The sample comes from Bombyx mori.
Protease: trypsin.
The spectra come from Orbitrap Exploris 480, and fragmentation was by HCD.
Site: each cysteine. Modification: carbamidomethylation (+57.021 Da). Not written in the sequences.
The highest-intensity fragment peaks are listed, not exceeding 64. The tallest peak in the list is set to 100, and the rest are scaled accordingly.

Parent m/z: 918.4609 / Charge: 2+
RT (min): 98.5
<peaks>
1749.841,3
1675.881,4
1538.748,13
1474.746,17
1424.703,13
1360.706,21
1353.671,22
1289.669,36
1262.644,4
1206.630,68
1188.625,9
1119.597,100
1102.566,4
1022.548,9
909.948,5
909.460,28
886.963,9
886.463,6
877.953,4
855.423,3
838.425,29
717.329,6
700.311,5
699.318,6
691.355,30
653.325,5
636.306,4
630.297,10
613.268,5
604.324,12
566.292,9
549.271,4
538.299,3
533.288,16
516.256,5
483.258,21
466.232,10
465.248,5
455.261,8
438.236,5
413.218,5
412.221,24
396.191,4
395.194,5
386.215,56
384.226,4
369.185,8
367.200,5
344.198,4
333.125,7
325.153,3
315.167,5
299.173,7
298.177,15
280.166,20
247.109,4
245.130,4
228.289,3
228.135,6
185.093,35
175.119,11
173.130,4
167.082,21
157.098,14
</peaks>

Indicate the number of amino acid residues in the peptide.
Peptide length = 17 residues.

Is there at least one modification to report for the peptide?
Yes; oxidation on M6.

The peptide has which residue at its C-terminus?
Arginine, R.

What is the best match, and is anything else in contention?
PSLNAM(ox)SPLAFSAFPNR
ID confidence: secure, 99%
Close rivals: -

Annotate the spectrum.
157.098 -> a2 | 167.082 -> b2-18 | 175.119 -> y1 | 185.093 -> b2 | 228.135 -> LN internal | 245.130 -> FP internal | 280.166 -> b3-18 | 298.177 -> b3 | 299.173 -> LNA internal | 315.167 -> SLN internal | 333.125 -> NAM(ox) internal | 369.185 -> y3-17 | 384.226 -> a4 | 386.215 -> y3 | 395.194 -> b4-17 | 412.221 -> b4 | 455.261 -> a5 | 465.248 -> b5-18 | 466.232 -> b5-17 | 483.258 -> b5 | 516.256 -> y4-17 | 533.288 -> y4 | 566.292 -> b6-64 | 604.324 -> y5 | 613.268 -> b6-17 | 630.297 -> b6 | 653.325 -> b7-64 | 691.355 -> y6 | 699.318 -> b7-18 | 717.329 -> b7 | 838.425 -> y7 | 886.463 -> prec-64^2 | 886.963 -> prec-64^2+i | 909.460 -> y8 | 909.948 -> prec-17^2 | 1022.548 -> y9 | 1102.566 -> y10-17 | 1119.597 -> y10 | 1188.625 -> y11-18 | 1206.630 -> y11 | 1289.669 -> y12-64 | 1353.671 -> y12 | 1360.706 -> y13-64 | 1424.703 -> y13 | 1474.746 -> y14-64 | 1538.748 -> y14

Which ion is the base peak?
The ion y10 gives the peak at m/z 1119.597; it corresponds to the last 10 residues (PLAFSAFPNR), charge 1+.

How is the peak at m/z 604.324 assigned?
Peak m/z 604.324 -> y5: the last 5 residues (AFPNR), charge 1+.

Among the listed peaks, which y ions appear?
y1, y3, y4, y5, y6, y7, y8, y9, y10, y11, y12, y13 and y14.